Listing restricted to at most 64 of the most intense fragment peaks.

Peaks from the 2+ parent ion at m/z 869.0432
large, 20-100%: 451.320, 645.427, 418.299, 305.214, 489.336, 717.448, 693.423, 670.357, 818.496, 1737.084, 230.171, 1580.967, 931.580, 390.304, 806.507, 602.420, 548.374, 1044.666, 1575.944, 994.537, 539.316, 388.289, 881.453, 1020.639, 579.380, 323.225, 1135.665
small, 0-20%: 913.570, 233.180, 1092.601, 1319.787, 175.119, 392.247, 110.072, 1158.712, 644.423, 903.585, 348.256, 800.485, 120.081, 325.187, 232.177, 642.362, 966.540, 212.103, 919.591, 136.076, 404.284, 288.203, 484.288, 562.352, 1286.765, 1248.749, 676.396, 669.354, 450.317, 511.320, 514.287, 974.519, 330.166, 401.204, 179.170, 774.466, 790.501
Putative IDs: {"(+304.21)-IAIDTIINQK(+304.21)": "firm"}
Calculated monoisotopic mass: 1736.0693 Da | Precursor error: +1.5 ppm | Explained intensity: 57% | Bond coverage: 9 of 9 | From protein: ATP synthase F(1) complex subunit alpha, mitochondrial (ATP5F1A, P25705) | Location: 221-230 | Specificity: one end was not made by the enzyme
Fragment ions: 451.320 is y1 +K(+304.21), 579.380 is y2 +Q, 693.423 is y3 +N, 806.507 is y4 +I, 919.591 is y5 +I, 1020.639 is y6 +T, 1135.665 is y7 +D, 1248.749 is y8 +I, 1319.787 is y9 +A, 418.299 is b1 +(+304.21)-I, 489.336 is b2 +A, 602.420 is b3 +I, 717.448 is b4 +D, 818.496 is b5 +T, 931.580 is b6 +I, 1044.666 is b7 +I, 1158.712 is b8 +N, 1286.765 is b9 +Q, 562.352 is y2-NH3, 676.396 is y3-NH3, 800.485 is b5-H2O, 913.570 is b6-H2O, 390.304 is a1, 790.501 is a5, 903.585 is a6, 1737.084 is p, 330.166 is internal-IDT, 401.204 is internal-AIDT, 305.214 is intact tag

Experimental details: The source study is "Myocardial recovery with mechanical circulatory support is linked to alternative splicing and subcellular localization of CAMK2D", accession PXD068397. This sample is of Homo sapiens origin. The proteins had been digested by trypsin. The spectra were recorded on Q Exactive HF-X. Where isotope peaks gave a fragment's charge, it was converted to its singly charged m/z.